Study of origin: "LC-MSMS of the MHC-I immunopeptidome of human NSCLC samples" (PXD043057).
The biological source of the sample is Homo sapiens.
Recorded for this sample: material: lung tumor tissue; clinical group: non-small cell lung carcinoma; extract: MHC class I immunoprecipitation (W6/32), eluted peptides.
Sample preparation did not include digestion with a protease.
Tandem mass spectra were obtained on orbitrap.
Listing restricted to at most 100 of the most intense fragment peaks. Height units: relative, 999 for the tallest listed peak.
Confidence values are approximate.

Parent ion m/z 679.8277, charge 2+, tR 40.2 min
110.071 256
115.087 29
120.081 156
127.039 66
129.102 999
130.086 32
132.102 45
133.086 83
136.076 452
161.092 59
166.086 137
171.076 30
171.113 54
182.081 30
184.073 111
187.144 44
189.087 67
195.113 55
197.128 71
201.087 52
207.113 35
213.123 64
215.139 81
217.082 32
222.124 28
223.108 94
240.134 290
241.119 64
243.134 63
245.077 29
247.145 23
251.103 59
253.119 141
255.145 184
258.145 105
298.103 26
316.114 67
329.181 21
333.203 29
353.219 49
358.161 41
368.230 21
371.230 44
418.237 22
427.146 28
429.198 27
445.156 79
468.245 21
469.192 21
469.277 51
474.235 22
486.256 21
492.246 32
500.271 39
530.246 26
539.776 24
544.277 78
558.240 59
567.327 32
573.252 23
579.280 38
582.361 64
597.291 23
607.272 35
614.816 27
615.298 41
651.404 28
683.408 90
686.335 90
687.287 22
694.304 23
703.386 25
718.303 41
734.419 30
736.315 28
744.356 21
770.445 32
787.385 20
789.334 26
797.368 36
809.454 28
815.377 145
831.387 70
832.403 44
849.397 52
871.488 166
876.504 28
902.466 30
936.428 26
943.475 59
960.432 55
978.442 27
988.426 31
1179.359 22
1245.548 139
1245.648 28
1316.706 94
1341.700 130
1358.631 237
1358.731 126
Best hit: KEIEDAEKYSF
P(correct): 99%
PTMs: none; Theoretical neutral mass: 1357.6402 Da; Backbone bonds with an ion: 9 of 10; Protein: S-adenosylhomocysteine hydrolase-like protein 1 (AHCYL1, O43865); Position in protein: 20-30; Taxon: Homo sapiens; Order taken from the database: K1-E2
Peak assignments:
136.076  Y immonium
240.134  b2-H2O
120.081  F immonium
815.377  b7
253.119  y2
166.086  y1
258.145  b2
686.335  b6
445.156  internal EDAE
544.277  y4
316.114  internal EDA
241.119  b2-NH3
943.475  b8
353.219  b3-H2O
371.230  b3
615.298  b5
358.161  internal IED
500.271  b4
797.368  b7-H2O
607.272  y10-NH3^2
492.246  internal AEKY
988.426  y8
429.198  internal IEDA
298.103  internal EDA-H2O
597.291  b10^2
329.181  internal AEK
744.356  y6
787.385  a7